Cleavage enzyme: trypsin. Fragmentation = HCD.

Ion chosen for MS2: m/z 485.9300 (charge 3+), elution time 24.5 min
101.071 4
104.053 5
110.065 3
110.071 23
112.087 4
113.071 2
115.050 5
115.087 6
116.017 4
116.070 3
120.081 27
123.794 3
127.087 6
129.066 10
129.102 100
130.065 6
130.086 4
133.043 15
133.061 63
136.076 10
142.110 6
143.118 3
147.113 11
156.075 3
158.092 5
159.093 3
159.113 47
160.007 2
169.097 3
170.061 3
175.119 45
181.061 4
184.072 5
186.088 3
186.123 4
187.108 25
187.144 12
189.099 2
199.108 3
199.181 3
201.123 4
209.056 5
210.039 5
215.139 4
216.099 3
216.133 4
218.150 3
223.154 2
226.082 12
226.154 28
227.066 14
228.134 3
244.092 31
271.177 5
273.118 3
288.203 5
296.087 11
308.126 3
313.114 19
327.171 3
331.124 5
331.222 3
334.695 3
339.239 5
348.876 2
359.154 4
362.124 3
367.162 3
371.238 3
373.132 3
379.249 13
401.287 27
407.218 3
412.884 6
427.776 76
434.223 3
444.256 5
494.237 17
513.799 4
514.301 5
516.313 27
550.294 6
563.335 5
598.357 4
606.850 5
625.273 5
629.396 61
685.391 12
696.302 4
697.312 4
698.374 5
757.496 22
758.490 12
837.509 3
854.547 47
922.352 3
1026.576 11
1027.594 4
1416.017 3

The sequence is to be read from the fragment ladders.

The precursor, m/z 485.9300 with charge state 3+, has neutral mass 1454.768 Da.

In the y series, reading runs from the C-terminus and begins at water plus a proton (19.018):
y1 175.119: +156.101 = R
y2 288.203: +113.084 = L/I
y3 401.287: +113.084 = L/I
y4 516.313: +115.026 = D
y5 629.396: +113.083 = L/I
y6 757.496: +128.100 = K
y7 854.547: +97.051 = P
From the last y ion up to MH+: 601.23 = residues not identified by this step

b series (read from the N-terminus; start 1.007, a proton):
b2 244.092: +243.085 = perhaps D + Q, or E + N, or G + W (order unknown)
b3 331.124: +87.032 = S

Given the precursor mass, the b ion at 331.124 and the y ion at 854.547 break bonds that are 271.11 apart: perhaps D + R (order unknown)

Combined: (243.085 Da)S(271.11 Da)PKLDLLR. These steps give only the mass of each gap. I and L are not distinguished.

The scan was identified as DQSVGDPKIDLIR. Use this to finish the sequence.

243.085 Da is DQ, whose residues add up to 243.086.
271.11 Da is VGD, whose residues add up to 271.117.
Whole peptide: calculated 1454.773 Da, measured 1454.768.

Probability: 99%
Fragment assignments: 427.776 [y7++], 629.396 [y5], 159.113 [internal SV-CO], 854.547 [y7], 175.119 [y1], 244.092 [b2], 226.154 [internal PK], 516.313 [y4], 401.287 [y3], 187.108 [internal SV], 757.496 [y6], 313.114 [b3-H2O], 227.066 [b2-NH3], 379.249 [y6++], 226.082 [b2-H2O], 339.239 [internal PKI], 606.850 [y11++], 158.092 [y1-NH3], 563.335 [y10++], 514.301 [y9++ iso1], 271.177 [y2-NH3], 288.203 [y2], 331.124 [b3], 101.071 [immonium Q], 513.799 [y9++], 359.154 [internal SVGD], 112.087 [immonium R-NH3], 837.509 [y7-NH3], 216.099 [a2], 169.097 [internal SV-H2O]